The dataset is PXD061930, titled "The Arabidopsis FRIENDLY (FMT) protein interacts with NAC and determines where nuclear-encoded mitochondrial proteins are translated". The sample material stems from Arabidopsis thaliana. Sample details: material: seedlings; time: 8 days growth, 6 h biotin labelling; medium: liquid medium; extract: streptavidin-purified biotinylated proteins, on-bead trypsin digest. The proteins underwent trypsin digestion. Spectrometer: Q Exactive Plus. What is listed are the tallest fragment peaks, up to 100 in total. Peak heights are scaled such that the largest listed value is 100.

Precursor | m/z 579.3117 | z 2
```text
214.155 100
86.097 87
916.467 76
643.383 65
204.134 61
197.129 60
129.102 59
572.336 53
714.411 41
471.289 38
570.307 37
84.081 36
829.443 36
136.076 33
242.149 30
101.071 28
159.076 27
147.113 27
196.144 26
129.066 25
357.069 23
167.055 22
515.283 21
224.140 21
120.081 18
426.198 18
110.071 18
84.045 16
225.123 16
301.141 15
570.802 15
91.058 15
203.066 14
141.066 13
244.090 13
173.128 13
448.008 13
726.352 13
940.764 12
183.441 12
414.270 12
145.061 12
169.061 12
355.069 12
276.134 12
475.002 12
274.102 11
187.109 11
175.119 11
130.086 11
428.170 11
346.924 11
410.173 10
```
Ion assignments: y_1 +K 147.113, y_2 +G 204.134, y_4 +PI 414.270, y_5 +G 471.289, y_6 +T 572.336, y_7 +A 643.383, y_8 +A 714.411, y_9 +N(deam) 829.443, y_10 +S 916.467, y_11^2 +L 515.283, b_2 +QL 242.149, y_1-H2O 129.102, y_1-NH3 130.086, y_2-NH3 187.109, b_2-H2O 224.140, b_2-NH3 225.123, b_4-H2O 426.198, b_8-H2O 726.352, a_1 101.071, a_2 214.155, precursor-H2O^2 570.307, precursor-NH3^2 570.802, internal TG-H2O 141.066, internal TG 159.076, internal SN(deam) 203.066, internal SN(deam)A 274.102, imm Q-NH3 84.045, imm K-NH3 84.081, imm L/I 86.097
Top candidate: QLSN(deam)AATGPIGK (almost certain, 99%)
Modified residues: deamidation on N4
Theoretical neutral mass: 1156.6088 Da
Share of listed intensity explained: 70%
Neutral mass: 1156.609 Da
Stretches of unproven order: P9-I10